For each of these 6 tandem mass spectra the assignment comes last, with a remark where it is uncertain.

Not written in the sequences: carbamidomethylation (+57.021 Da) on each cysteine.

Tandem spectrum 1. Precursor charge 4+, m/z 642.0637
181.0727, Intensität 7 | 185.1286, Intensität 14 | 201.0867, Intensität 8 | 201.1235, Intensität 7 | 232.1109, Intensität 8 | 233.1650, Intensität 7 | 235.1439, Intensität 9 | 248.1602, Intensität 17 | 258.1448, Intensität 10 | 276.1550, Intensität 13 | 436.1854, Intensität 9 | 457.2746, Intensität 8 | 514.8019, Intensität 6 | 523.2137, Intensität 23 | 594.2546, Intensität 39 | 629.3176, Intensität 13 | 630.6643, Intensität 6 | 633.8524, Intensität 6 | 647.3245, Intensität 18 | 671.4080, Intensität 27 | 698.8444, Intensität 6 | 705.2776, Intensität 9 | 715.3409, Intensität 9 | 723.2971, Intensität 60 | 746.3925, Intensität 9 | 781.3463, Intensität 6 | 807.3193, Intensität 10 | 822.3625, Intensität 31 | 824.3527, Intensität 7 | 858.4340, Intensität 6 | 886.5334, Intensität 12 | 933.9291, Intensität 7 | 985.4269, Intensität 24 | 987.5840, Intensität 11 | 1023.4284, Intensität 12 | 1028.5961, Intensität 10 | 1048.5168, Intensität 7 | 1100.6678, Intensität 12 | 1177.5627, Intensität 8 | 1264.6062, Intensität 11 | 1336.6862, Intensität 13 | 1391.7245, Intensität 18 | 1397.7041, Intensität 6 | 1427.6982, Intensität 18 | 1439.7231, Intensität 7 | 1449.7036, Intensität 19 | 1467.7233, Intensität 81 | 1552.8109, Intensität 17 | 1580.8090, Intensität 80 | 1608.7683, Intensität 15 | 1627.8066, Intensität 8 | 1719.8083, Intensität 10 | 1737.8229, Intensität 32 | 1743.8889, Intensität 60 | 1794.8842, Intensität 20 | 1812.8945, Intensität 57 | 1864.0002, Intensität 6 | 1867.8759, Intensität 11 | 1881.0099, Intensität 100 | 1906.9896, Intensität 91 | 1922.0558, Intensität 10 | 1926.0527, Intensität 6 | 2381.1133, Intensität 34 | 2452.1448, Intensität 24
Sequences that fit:
- LAAEADKPERAPSMIYVEASCEK: 99%
Peak identities: 276.1550 y2 | 436.1854 y3 | 523.2137 y4 | 594.2546 y5 | 723.2971 y6 | 822.3625 y7 | 985.4269 y8 | 2381.1133 y21 | 2452.1448 y22 | 185.1286 b2 | 1336.6862 b13 | 1467.7233 b14 | 1580.8090 b15 | 258.1448 y2-H2O | 1449.7036 b14-H2O | 1439.7231 a14 | 1552.8109 a15 | 201.0867 internal AE

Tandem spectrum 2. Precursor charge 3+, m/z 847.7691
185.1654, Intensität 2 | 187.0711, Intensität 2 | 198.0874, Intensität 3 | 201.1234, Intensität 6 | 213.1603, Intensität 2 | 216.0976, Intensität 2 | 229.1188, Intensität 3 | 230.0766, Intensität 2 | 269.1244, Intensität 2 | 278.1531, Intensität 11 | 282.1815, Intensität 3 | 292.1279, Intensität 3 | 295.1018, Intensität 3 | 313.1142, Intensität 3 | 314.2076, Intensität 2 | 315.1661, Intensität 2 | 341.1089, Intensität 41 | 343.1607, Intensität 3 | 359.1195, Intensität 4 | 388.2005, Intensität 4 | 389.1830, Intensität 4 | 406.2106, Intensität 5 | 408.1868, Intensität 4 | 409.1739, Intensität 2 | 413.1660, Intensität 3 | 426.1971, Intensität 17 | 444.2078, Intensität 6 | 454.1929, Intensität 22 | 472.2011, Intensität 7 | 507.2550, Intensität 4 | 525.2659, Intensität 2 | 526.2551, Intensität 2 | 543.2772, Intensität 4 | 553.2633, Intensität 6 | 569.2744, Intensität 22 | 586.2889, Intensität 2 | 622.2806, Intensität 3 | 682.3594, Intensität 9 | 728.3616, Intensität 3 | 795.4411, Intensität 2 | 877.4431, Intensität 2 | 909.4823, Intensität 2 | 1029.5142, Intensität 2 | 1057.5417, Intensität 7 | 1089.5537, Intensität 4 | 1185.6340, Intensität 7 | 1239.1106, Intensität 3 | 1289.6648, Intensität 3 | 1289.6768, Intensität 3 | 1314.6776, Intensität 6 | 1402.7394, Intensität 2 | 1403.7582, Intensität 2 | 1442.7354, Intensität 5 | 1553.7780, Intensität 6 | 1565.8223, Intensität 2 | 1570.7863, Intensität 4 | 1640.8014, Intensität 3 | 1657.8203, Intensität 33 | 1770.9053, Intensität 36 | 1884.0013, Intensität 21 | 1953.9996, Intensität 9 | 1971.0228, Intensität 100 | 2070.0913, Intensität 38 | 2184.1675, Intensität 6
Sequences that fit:
- EGGDLVSILSQQEKDFLIYQMK: 99%
Peak identities: 278.1531 y2 | 406.2106 y3 | 569.2744 y4 | 682.3594 y5 | 795.4411 y6 | 1057.5417 y8 | 1185.6340 y9 | 1314.6776 y10 | 1442.7354 y11 | 1570.7863 y12 | 1657.8203 y13 | 1770.9053 y14 | 1884.0013 y15 | 1971.0228 y16 | 2070.0913 y17 | 187.0711 b2 | 359.1195 b4 | 472.2011 b5 | 388.2005 y3-H2O | 389.1830 y3-NH3 | 1553.7780 y12-NH3 | 1640.8014 y13-NH3 | 877.4431 y14-NH3^2 | 1953.9996 y16-NH3 | 341.1089 b4-H2O | 454.1929 b5-H2O | 553.2633 b6-H2O | 216.0976 a3 | 444.2078 a5 | 185.1654 internal LV-CO | 201.1234 internal SI | 213.1603 internal LV | 229.1188 internal DL | 230.0766 internal GGD | 292.1279 internal YQ | 314.2076 internal SIL | 343.1607 internal GGDL

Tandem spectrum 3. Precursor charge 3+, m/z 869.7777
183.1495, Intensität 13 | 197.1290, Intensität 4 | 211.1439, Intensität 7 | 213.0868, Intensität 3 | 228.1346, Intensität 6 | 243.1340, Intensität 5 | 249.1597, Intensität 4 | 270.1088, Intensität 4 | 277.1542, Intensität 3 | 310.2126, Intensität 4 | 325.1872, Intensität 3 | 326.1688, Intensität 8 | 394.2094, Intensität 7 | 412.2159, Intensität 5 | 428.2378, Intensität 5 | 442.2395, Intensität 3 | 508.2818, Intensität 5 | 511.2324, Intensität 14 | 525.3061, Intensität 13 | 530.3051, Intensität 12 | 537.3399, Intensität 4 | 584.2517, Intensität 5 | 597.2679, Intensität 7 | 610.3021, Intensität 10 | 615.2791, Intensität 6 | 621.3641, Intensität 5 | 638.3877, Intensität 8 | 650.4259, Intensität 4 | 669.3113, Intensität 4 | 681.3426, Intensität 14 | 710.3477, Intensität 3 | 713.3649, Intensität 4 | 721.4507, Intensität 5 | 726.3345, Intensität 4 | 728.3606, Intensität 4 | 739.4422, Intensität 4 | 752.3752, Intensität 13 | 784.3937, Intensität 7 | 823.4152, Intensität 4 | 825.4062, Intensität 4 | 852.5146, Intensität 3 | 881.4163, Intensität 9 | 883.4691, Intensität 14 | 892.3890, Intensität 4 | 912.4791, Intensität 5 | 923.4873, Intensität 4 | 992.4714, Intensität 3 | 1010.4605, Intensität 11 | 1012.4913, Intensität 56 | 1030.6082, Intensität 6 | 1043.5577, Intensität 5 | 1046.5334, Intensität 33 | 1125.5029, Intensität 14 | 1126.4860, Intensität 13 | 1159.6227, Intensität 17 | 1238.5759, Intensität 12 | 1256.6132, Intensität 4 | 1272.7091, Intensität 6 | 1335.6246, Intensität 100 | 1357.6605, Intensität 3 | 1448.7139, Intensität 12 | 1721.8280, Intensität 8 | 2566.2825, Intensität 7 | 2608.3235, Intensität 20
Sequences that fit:
- MKNPIEAVYILPLDEEAAVCGFK: 99%
Peak identities: 511.2324 y4 | 610.3021 y5 | 681.3426 y6 | 752.3752 y7 | 881.4163 y8 | 1010.4605 y9 | 1125.5029 y10 | 1238.5759 y11 | 1335.6246 y12 | 1448.7139 y13 | 912.4791 y16^2 | 1012.4913 y18^2 | 713.3649 b6 | 784.3937 b7 | 883.4691 b8 | 442.2395 b8^2 | 1046.5334 b9 | 1159.6227 b10 | 1272.7091 b11 | 277.1542 y2-NH3 | 183.1495 internal PI-CO | 211.1439 internal PI | 243.1340 internal IE | 325.1872 internal NPI | 326.1688 internal PLD | 584.2517 internal PLDEE

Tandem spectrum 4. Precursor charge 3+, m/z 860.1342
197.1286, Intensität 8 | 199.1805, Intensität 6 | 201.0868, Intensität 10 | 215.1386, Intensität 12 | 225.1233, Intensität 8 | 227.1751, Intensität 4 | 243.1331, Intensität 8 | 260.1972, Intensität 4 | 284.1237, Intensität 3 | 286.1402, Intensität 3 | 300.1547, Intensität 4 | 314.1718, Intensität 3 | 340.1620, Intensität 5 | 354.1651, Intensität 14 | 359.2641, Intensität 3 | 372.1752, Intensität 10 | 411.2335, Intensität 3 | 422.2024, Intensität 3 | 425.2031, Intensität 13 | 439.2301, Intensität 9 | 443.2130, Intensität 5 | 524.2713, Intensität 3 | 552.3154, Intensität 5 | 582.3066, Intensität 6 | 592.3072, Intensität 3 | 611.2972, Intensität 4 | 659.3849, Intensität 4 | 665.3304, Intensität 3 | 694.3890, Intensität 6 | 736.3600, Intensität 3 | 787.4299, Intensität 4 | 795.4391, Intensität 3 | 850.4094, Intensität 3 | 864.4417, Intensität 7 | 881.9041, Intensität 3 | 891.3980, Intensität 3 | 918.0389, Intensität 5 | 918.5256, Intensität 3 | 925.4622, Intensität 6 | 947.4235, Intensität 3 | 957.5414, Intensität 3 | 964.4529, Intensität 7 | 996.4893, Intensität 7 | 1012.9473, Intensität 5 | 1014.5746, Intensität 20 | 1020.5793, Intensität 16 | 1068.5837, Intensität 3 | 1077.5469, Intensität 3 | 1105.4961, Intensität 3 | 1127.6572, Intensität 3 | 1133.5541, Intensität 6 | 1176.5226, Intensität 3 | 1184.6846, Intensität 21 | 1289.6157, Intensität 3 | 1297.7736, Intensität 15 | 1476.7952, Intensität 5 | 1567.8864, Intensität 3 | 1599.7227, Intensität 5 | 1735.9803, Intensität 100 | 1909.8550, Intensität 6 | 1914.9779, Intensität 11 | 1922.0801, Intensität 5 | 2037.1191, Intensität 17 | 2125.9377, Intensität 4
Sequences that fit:
- ELEAVDSVPAGNVLGIGGLQHYVLK: 99%
Peak identities: 260.1972 y2 | 359.2641 y3 | 659.3849 y5 | 957.5414 y8 | 1014.5746 y9 | 1127.6572 y10 | 1184.6846 y11 | 1297.7736 y12 | 1567.8864 y15 | 1735.9803 y17 | 918.0389 y18^2 | 1922.0801 y19 | 2037.1191 y20 | 1068.5837 y21^2 | 243.1331 b2 | 372.1752 b3 | 443.2130 b4 | 225.1233 b2-H2O | 354.1651 b3-H2O | 425.2031 b4-H2O | 524.2713 b5-H2O | 215.1386 a2 | 197.1286 internal VP | 201.0868 internal EA | 286.1402 internal AVD | 300.1547 internal EAV | 314.1718 internal LEA | 340.1620 internal PAGN | 439.2301 internal PAGNV | 552.3154 internal PAGNVL

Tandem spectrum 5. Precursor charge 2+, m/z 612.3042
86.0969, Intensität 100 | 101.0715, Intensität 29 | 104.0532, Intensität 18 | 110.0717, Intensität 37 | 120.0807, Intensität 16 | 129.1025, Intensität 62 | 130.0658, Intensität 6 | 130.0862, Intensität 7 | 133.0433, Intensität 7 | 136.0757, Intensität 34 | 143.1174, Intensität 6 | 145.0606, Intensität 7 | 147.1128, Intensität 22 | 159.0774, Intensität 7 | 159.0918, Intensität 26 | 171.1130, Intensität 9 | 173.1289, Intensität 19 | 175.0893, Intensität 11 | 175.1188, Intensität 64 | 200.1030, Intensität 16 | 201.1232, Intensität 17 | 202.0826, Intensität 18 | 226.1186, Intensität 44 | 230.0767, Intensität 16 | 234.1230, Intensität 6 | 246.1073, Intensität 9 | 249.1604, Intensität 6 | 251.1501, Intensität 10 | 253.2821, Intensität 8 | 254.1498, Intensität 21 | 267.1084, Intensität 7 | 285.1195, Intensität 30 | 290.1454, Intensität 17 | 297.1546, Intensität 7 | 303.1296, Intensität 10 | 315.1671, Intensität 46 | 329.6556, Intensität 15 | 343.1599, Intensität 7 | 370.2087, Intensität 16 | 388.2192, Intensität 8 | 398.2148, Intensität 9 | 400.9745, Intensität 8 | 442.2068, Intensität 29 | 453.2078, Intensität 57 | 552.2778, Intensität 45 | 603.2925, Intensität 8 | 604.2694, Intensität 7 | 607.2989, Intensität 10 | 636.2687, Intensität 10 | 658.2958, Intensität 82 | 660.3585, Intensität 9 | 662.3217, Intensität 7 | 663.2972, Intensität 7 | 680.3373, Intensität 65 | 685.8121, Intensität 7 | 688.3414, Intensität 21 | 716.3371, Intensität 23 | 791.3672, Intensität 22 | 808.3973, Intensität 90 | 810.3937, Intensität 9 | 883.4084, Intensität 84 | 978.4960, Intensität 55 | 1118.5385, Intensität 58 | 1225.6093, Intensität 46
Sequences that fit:
- SGTGLQQVYDR: 99%
Peak identities: 175.1188 y1 | 290.1454 y2 | 453.2078 y3 | 552.2778 y4 | 680.3373 y5 | 808.3973 y6 | 978.4960 y8 | 145.0606 b2 | 246.1073 b3 | 303.1296 b4 | 662.3217 y5-H2O | 791.3672 y6-NH3 | 285.1195 b4-H2O | 603.2925 prec-H2O^2 | 143.1174 internal GL-CO | 159.0774 internal GT | 171.1130 internal GL | 370.2087 internal LQQ | 86.0969 Imm-L/I | 101.0715 Imm-Q | 136.0757 Imm-Y

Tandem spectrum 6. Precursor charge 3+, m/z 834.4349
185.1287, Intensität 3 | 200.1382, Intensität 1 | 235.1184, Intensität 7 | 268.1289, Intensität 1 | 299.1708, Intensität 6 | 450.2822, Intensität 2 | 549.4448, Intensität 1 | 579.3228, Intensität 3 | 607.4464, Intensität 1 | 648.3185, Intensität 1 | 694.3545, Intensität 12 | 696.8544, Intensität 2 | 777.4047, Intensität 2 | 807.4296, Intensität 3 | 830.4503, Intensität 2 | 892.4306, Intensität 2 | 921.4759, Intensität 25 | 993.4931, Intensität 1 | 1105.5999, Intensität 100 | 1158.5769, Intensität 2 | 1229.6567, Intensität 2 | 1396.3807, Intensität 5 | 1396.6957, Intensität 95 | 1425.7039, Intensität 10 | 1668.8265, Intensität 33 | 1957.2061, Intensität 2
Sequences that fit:
- TLTSTTM[Oxidation]KPKTSKSLTSTTMDPK: 35%
- NEGVLKPSVDITAREPTNYELR: 10%
Peak identities (best match): 993.4931 y9 | 648.3185 y12^2 | 1396.6957 y13 | 1105.5999 b10

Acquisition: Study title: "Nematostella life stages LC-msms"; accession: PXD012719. The biological material was derived from Nematostella vectensis. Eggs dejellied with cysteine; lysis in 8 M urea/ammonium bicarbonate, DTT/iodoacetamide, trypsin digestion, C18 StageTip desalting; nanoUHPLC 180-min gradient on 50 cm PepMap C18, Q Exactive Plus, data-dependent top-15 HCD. For digestion, trypsin was used. Charge deconvolution was applied to those fragments whose charge was readable.